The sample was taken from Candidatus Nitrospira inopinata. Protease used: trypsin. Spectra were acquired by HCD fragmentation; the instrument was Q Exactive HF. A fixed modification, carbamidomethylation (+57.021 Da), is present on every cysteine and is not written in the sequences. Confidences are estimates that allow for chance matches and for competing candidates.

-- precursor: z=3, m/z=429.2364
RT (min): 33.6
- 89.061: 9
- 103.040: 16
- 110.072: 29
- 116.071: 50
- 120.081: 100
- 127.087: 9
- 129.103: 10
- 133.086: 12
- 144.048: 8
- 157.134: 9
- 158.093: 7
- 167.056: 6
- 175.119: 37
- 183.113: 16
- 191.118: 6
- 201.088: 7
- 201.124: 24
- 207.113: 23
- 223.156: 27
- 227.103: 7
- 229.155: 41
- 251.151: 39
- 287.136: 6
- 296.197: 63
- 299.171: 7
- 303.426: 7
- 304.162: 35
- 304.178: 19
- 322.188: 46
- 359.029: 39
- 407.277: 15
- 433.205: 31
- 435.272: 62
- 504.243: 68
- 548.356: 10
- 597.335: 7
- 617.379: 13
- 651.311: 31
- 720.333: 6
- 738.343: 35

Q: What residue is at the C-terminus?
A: R = arginine.

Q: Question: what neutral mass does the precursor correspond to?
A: Mass (neutral) 1284.687 Da, computed as (m/z − 1.00728) × 3.

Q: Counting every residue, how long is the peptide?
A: It has 11 residues.

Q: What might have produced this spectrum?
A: HIAIISFAEER (very high)

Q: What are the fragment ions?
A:
120.081	F immonium
504.243	y4
435.272	b4
322.188	b3
251.151	b2
175.119	y1
304.162	y2
738.343	y6
433.205	y3
651.311	y5
110.072	H immonium
223.156	a2
201.124	int IS
304.178	b3-H2O
183.113	int IS-H2O
407.277	a4
617.379	b6-H2O
548.356	b5
158.093	y1-NH3
201.088	int AE
287.136	y2-NH3
720.333	y6-H2O

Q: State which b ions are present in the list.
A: b2, b3, b4 and b5.

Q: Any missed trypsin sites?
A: No, none.

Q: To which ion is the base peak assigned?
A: m/z 120.081 is assigned as F immonium, that is, the immonium ion of phenylalanine.

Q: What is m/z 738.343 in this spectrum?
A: The ion y6 gives the peak at m/z 738.343; it corresponds to the last 6 residues (SFAEER), charge 1+.